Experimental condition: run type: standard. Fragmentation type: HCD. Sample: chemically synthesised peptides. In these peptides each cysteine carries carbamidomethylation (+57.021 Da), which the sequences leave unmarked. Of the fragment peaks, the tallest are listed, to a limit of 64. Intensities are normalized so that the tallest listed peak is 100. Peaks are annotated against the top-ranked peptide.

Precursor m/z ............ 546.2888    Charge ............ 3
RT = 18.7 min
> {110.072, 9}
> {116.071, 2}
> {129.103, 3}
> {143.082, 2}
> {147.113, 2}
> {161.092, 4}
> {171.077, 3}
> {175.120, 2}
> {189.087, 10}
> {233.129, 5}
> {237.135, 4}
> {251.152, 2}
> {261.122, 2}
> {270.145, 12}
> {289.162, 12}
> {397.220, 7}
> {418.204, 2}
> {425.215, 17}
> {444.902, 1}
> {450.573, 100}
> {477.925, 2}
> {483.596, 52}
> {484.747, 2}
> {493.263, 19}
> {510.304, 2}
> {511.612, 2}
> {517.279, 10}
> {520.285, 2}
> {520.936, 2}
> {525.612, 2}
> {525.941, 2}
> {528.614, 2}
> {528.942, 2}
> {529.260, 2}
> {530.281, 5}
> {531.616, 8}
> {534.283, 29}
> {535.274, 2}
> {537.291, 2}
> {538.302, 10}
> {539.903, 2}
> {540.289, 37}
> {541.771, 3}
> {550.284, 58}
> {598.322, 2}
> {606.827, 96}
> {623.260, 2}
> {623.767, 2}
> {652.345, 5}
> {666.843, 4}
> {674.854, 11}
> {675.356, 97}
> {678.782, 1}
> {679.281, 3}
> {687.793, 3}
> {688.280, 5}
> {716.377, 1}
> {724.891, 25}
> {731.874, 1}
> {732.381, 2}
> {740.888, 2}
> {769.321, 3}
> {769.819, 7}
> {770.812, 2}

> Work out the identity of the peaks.
y1 at 175.120, y2 at 289.162, y3 at 418.204, y8^2 at 493.263, y9^2 at 550.284, y10^2 at 606.827, y11^2 at 675.356, y11^3 at 450.573, y12^2 at 724.891, y12^3 at 483.596, y13^3 at 517.279, b2 at 189.087, b4 at 425.215, b5 at 538.302, b6 at 652.345, b12^2 at 674.854, b13^2 at 731.874, y8-NH3^2 at 484.747, y9-NH3^2 at 541.771, y11-NH3^2 at 666.843, y12-NH3^2 at 716.377, b2-H2O at 171.077, b3-H2O at 270.145, b5-H2O at 520.285, a2 at 161.092, a4 at 397.220, a5 at 510.304, prec-H2O^3 at 540.289, VH internal at 237.135, HL internal at 251.152, immonium H at 110.072, b13^2 iso1 at 732.381

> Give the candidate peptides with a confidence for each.
STVHLNPNSRIENR
Reliability: confident, 99%